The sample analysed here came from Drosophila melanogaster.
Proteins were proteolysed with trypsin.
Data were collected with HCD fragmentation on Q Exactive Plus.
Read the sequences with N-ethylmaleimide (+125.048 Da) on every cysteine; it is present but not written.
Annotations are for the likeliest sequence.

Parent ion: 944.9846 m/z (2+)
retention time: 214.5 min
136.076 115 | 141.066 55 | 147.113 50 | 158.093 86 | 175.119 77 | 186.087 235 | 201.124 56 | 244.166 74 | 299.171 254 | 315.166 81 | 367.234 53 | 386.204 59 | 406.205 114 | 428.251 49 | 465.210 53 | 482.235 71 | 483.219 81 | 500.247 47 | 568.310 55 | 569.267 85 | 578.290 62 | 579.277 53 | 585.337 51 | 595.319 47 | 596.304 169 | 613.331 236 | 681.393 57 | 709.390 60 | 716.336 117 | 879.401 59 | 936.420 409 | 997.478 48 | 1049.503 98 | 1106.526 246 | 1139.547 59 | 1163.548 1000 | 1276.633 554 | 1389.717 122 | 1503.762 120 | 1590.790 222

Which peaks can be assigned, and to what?
ion	m/z
immonium Y	136.08
a2+	158.09
y1+	175.12
b2+	186.09
int(LS)	201.12
b3+	299.17
int(LSN)	315.17
b4+	386.20
y4+	406.21
int(LSNL)	428.25
b5-H2O+	482.24
b5-NH3+	483.22
b5+	500.25
y5+	569.27
a6+	585.34
b6-H2O+	595.32
b6-NH3+	596.30
b6+	613.33
b7-NH3+	709.39
y6+	716.34
y7+	879.40
y8+	936.42
y9+	1049.50
y10+	1106.53
y11+	1163.55
y12+	1276.63
y13+	1389.72
y14+	1503.76
y15+	1590.79

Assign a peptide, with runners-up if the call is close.
NALSNLLGGIGYFYGSSR
ID confidence: 99%

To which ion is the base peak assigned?
m/z 1163.548 is identified as y11+, representing the last 11 residues (GGIGYFYGSSR), charge 1+.